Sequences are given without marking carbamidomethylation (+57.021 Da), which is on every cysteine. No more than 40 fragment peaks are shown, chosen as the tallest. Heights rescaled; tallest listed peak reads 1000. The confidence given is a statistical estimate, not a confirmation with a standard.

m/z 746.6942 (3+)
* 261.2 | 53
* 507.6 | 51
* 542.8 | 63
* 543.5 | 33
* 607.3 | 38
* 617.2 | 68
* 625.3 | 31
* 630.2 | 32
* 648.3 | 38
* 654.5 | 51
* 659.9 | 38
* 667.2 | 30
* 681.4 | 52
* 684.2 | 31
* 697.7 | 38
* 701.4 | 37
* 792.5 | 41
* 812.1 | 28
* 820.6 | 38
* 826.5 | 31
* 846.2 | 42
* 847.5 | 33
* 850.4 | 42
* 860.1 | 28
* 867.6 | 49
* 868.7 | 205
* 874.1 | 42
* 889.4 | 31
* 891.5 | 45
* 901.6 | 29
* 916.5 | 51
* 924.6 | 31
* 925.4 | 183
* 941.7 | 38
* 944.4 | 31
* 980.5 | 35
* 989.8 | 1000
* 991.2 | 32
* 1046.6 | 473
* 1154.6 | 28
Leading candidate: DKSKIEAQLAECM[+15.9949]SQLELE
Confidence in the match: 0.90
Not ruled out: -
Chemical formula: C92H156N24O36S2 | Explained intensity: 48% | Cleavages seen: 5 of 18 | Source protein: Ribosome-associated molecular chaperone sks2 (sks2, Q10284) | Position in protein: 569-587 | Species: Schizosaccharomyces pombe | Neutral mass: 2237.061 Da | Stretches of unproven order: D1-A10, C12-Q15, L18-E19
Peak assignments:
989.8 b17^2
868.7 b15^2
925.4 b16^2
542.8 b10^2
261.2 y2
607.3 b11^2
1154.6 y9

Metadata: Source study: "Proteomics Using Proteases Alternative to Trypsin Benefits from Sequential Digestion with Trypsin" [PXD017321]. The sample was taken from Schizosaccharomyces pombe OY26. Sample conditions: strain: oy26; material: whole cell lysate; extract: in-gel digest with AspN. Cleaved with Asp-N. How were the spectra acquired? On LTQ Orbitrap Elite, using CID. Low-resolution MS/MS; allow 0.5 m/z on fragment masses.